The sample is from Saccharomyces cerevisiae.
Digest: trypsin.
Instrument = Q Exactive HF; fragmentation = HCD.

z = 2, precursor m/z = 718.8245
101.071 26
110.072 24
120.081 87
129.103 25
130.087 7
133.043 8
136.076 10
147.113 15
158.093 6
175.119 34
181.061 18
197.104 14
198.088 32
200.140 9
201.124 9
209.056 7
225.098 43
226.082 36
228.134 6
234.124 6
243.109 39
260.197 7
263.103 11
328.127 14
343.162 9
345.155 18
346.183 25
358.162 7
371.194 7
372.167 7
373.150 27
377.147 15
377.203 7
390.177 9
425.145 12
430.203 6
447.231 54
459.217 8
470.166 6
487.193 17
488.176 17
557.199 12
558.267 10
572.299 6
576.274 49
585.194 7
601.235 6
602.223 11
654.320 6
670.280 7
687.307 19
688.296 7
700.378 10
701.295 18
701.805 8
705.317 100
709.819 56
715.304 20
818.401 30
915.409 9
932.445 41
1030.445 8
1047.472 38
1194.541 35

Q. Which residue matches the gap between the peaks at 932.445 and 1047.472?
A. The observed gap, 115.027, agrees with the residue mass of aspartate (D), 115.027.

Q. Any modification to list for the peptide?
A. No, none to report.

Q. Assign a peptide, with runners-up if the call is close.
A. QNFDNIEETGNR
Est. probability: 99%

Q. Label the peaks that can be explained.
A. 175.119 -> y1 | 346.183 -> y3 | 447.231 -> y4 | 576.274 -> y5 | 705.317 -> y6 | 818.401 -> y7 | 932.445 -> y8 | 1047.472 -> y9 | 1194.541 -> y10 | 243.109 -> b2 | 390.177 -> b3 | 158.093 -> y1-NH3 | 430.203 -> y4-NH3 | 558.267 -> y5-H2O | 687.307 -> y6-H2O | 688.296 -> y6-NH3 | 1030.445 -> y9-NH3 | 225.098 -> b2-H2O | 226.082 -> b2-NH3 | 372.167 -> b3-H2O | 373.150 -> b3-NH3 | 487.193 -> b4-H2O | 488.176 -> b4-NH3 | 601.235 -> b5-H2O | 602.223 -> b5-NH3 | 715.304 -> b6-NH3 | 101.071 -> a1 | 709.819 -> precursor-H2O 2+ | 200.140 -> internal NI-CO | 228.134 -> internal NI | 263.103 -> internal FD | 343.162 -> internal DNI | 377.147 -> internal NFD | 120.081 -> F immonium

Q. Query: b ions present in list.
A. b2 and b3.